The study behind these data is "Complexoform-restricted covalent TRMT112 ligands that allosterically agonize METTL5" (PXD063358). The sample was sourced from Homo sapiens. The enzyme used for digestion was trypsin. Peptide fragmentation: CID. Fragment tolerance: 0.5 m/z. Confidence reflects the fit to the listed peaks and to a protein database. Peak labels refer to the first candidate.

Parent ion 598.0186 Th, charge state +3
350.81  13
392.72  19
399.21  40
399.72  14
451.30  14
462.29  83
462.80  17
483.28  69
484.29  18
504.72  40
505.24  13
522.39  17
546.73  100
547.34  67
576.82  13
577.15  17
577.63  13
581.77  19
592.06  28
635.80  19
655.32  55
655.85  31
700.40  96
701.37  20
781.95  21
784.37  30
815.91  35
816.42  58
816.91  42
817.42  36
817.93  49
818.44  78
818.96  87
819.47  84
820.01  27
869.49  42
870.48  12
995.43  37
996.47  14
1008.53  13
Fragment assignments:
* 451.30 = y1 +K[+304.2071]
* 522.39 = y2 +A
* 869.49 = y5 +SME
* 462.29 = b3(2+) +[+304.2071]-K[+304.2071]AD
* 635.80 = b6(2+) +SME
* 505.24 = y2-NH3
* 592.06 = parent-H2O(3+)
* 870.48 = y5+i
Best match: [+304.2071]-K[+304.2071]ADSMEAK[+304.2071] - probable
PTMs: a TMTpro tag on the N-terminus, a TMTpro tag on K1 and a TMTpro tag on K8
Calculated monoisotopic mass: 1791.0382 Da
Precursor error: -2.4 ppm
Matched intensity: 15%
Bonds covered: 3 of 7
Precursor neutral mass: 1791.034 Da
Stretches of unproven order: K1-D3, S4-E6